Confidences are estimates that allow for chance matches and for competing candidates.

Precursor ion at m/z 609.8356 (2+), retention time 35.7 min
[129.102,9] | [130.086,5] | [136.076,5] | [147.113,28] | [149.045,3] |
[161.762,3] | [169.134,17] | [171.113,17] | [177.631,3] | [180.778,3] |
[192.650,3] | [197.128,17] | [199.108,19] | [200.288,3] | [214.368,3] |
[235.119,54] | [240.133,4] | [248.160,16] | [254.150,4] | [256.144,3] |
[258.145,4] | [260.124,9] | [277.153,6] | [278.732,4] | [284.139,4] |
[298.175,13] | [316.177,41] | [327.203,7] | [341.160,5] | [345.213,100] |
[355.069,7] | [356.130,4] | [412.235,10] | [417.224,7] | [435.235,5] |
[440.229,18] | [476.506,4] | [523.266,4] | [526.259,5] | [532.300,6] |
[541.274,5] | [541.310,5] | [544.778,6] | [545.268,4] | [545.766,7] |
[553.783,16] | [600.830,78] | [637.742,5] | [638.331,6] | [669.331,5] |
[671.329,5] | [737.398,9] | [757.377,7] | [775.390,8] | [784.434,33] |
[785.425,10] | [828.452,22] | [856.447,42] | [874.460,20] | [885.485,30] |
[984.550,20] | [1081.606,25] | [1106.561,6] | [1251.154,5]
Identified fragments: [(147.113, "y1"), (248.160, "y2"), (345.213, "y3"), (784.434, "y7"), (885.485, "y8"), (984.550, "y9"), (1081.606, "y10"), (541.310, "y10++"), (235.119, "b2"), (435.235, "b4"), (775.390, "b7"), (874.460, "b8"), (129.102, "y1-H2O"), (130.086, "y1-NH3"), (327.203, "y3-H2O"), (532.300, "y10-H2O++"), (316.177, "b3-H2O"), (417.224, "b4-H2O"), (757.377, "b7-H2O"), (856.447, "b8-H2O"), (600.830, "p-H2O++"), (169.134, "PV-CO internal"), (171.113, "TP-CO internal"), (197.128, "PV internal"), (199.108, "TP internal"), (254.150, "GVP internal"), (256.144, "PW-CO internal"), (284.139, "PW internal"), (298.175, "PVT internal"), (341.160, "PWG internal"), (440.229, "PWGV internal"), (638.331, "PVTPWG internal")]
Hits: {"HPVTPWGVPTK": 0.99}
Mods: none
Calculated monoisotopic mass: 1217.6557 Da
Error: +0.8 ppm
Matched intensity: 77%
Cleavages seen: 8 of 10
Organism: Candidatus Thiodictyon
Residues the ladder does not order: P5-G7

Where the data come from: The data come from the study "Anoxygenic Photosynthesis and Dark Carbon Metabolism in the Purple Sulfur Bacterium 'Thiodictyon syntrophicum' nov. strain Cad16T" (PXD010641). This sample is of Candidatus Thiodictyon syntrophicum str. Cad16 origin. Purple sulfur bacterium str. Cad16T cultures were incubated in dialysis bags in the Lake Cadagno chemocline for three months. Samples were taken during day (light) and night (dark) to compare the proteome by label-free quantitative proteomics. The sample: strain: Cad16T; genome: GCA_002813775.1; material: cells from in situ dialysis bag culture; medium: autotrophic Pfennig's medium II; setting: Lake Cadagno chemocline, in situ. Enzyme: trypsin. Instrument = Q Exactive; fragmentation = HCD.